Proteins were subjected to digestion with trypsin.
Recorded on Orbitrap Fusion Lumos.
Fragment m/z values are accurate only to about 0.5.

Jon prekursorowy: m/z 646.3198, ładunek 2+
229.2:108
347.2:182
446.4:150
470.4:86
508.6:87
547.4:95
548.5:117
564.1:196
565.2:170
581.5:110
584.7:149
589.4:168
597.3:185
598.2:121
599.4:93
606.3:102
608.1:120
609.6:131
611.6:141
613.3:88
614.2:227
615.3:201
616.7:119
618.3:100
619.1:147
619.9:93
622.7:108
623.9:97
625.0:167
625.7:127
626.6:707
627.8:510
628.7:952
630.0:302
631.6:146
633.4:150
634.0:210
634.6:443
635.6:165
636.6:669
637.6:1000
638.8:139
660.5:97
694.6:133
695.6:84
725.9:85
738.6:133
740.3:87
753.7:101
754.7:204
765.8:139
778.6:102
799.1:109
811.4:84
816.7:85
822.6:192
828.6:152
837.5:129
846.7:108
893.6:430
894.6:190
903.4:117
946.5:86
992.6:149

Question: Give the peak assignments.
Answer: y3 347.2, y4 446.4, b5 470.4, y5 547.4, b6-NH3 581.5, parent-H2O++ 637.6, y6 694.6, y7 822.6, b8-H2O 828.6, b8 846.7, y8 893.6, y8 isotope 894.6, y9 992.6

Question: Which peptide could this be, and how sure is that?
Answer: VAEVAQM(+15.99)TVGDR (prob. 99%)

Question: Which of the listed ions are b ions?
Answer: b5 and b8.

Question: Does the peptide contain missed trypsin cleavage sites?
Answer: None present.

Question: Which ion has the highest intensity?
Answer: Peak at m/z 637.6, assigned parent-H2O++: the whole peptide after loss of water.